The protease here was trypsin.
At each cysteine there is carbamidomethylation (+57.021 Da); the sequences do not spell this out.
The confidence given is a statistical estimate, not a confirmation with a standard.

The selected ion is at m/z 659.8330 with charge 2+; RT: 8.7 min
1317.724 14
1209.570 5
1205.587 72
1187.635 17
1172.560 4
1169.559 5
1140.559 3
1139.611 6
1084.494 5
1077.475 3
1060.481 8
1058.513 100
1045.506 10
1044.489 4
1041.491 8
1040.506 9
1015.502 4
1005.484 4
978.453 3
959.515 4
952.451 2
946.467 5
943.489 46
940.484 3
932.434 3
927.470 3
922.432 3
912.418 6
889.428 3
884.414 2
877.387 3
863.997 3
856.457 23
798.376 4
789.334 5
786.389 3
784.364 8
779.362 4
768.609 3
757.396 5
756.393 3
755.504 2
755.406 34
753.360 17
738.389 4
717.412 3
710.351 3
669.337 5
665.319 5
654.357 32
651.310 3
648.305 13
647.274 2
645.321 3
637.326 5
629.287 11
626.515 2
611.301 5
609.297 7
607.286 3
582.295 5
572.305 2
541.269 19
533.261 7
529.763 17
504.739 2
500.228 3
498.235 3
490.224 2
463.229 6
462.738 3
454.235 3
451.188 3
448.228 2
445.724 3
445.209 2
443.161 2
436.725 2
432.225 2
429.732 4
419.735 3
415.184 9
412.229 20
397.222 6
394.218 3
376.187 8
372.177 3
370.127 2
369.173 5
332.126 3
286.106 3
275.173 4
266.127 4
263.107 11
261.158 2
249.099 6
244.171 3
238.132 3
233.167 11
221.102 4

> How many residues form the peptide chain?
11 amino acid residues.

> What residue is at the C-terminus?
Residue: lysine (K).

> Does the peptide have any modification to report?
None to report.

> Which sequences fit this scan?
1. LFDSTTLEHQK [high, 99%]

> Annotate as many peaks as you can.
1058.513 → y(9)
1205.587 → y(10)
943.489 → y(8)
755.406 → y(6)
654.357 → y(5)
856.457 → y(7)
412.229 → y(3)
541.269 → y(4)
529.763 → y(9)++
233.167 → a(2)
1040.506 → y(9)-H2O
1041.491 → y(9)-NH3
376.187 → b(3)
637.326 → y(5)-NH3
665.319 → b(6)
738.389 → y(6)-NH3
1044.489 → b(9)
1172.560 → b(10)
275.173 → y(2)
266.127 → HQ internal
394.218 → y(3)-H2O
651.310 → precursor-NH3++
238.132 → HQ-CO internal
889.428 → b(8)-H2O
261.158 → b(2)
445.209 → b(4)-H2O

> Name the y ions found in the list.
y2, y3, y4, y5, y6, y7, y8, y9 and y10.

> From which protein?
Eukaryotic translation initiation factor 3 subunit I (EIF3I, Q13347), residues 214 to 224.